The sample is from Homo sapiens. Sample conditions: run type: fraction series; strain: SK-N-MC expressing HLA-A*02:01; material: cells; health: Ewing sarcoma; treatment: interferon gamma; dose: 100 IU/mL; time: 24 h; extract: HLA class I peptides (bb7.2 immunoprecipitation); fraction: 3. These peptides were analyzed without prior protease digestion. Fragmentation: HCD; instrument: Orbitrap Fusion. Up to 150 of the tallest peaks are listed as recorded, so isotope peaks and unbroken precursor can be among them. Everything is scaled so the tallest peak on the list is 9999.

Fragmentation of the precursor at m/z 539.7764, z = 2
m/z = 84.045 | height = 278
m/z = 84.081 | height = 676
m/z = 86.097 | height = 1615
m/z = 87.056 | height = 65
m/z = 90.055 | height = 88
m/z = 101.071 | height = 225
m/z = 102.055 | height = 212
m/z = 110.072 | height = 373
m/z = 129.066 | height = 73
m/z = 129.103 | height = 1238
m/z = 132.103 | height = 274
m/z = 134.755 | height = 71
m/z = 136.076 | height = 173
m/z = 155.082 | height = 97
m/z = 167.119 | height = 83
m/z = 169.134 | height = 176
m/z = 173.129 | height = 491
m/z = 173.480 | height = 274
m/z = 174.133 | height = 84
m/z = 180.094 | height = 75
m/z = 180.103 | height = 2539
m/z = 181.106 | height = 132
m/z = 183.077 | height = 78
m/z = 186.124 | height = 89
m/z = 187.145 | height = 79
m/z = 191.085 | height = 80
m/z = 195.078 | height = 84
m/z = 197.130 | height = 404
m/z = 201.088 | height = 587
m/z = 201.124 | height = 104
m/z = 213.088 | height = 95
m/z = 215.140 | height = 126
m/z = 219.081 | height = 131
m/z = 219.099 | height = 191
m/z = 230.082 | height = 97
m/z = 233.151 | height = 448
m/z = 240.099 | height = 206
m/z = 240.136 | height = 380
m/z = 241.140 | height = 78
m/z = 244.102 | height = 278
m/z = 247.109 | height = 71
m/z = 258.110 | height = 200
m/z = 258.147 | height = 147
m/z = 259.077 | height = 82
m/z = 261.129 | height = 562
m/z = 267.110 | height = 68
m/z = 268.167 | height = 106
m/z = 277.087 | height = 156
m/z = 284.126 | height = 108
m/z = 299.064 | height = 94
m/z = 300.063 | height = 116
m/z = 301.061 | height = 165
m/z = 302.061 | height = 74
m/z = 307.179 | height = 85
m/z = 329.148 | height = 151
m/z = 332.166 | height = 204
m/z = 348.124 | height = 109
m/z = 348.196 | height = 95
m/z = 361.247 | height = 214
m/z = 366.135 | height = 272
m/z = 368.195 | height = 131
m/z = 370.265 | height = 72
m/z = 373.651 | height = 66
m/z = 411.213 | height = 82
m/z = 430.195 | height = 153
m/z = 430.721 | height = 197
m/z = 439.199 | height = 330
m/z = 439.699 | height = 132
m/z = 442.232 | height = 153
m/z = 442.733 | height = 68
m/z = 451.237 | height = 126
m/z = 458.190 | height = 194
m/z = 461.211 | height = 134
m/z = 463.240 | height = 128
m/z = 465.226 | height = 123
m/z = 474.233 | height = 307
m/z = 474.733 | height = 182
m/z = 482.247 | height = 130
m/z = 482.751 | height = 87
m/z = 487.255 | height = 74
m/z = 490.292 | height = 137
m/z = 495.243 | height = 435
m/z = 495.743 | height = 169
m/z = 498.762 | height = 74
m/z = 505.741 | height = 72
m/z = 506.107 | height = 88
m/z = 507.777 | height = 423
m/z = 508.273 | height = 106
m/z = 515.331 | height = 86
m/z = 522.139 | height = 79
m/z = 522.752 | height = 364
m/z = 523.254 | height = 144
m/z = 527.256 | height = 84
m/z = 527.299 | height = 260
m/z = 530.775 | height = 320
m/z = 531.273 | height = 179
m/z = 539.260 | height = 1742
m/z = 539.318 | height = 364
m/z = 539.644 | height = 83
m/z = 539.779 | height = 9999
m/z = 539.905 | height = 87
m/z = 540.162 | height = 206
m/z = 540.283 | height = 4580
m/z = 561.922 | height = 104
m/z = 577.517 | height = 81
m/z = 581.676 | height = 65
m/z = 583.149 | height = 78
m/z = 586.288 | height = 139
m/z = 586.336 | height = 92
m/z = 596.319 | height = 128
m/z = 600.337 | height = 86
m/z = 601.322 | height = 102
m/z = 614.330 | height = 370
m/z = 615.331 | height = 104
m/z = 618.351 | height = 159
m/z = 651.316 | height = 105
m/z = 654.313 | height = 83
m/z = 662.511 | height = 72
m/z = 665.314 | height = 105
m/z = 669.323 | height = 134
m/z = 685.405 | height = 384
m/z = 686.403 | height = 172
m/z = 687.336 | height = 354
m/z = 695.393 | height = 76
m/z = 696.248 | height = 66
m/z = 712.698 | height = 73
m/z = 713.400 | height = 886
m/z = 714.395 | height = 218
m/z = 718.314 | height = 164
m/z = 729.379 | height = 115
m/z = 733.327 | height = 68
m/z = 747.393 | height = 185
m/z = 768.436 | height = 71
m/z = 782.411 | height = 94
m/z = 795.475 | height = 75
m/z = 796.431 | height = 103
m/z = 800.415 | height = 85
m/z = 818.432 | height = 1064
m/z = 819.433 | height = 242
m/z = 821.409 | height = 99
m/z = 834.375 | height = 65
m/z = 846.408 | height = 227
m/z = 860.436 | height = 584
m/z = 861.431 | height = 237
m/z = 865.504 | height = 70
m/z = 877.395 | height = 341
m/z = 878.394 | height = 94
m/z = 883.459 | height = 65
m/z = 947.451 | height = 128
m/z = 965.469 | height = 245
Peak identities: precursor++ at 539.779, precursor++ iso1 at 540.283, Imm-L/I at 86.097, y7 at 818.432, Imm-K-NH3 at 84.081, b2 at 261.129, y2 at 233.151, precursor-CH4SO++ at 507.777, b2-CH4SO at 197.130, precursor-H2O++ at 530.775, b8++ at 474.233, Imm-E-H2O at 84.045, y1 at 132.103, y8 at 965.469, y7 iso1 at 819.433, b7 at 846.408, Imm-Q at 101.071, y3 at 361.247, Imm-E at 102.055, b3 at 332.166, internal-AEQE at 458.190, y6 at 747.393, b8++ iso1 at 474.733, precursor-H2O++ iso1 at 531.273, b6 at 718.314, y5 at 618.351, internal-AEQ at 329.148, y4 at 490.292, b4 at 461.211, b8 at 947.451, y2-H2O at 215.140, b8-H2O++ at 465.226, y6-H2O at 729.379, internal-M(ox)AE at 348.124, b3-CH4SO at 268.167, y5-NH3 at 601.322, b7-CH4SO at 782.411, y5-H2O at 600.337, y7-H2O at 800.415, b6-CH4SO at 654.313, internal-QEKT at 487.255, b8-CH4SO at 883.459
Leading candidate: LM(ox)AEQEKTL - 99%
Modified residues: oxidation on M2; Molecular formula: C45H79N11O17S; Mass error: +0.6 ppm; Intensity explained: 53%; Backbone bonds with an ion: 8 of 8; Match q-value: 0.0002; Protein: Guanylate-binding protein 2 (GBP2, P32456); Position in protein: 540-548; Protein's organism: Homo sapiens
Probable co-eluting peptide: RLQESVM(ox)EA (2+), giving y1 at 90.055, y2 at 219.099, y3 at 366.135, b4 at 527.299, b5 at 614.330, b6 at 713.400, b7 at 860.436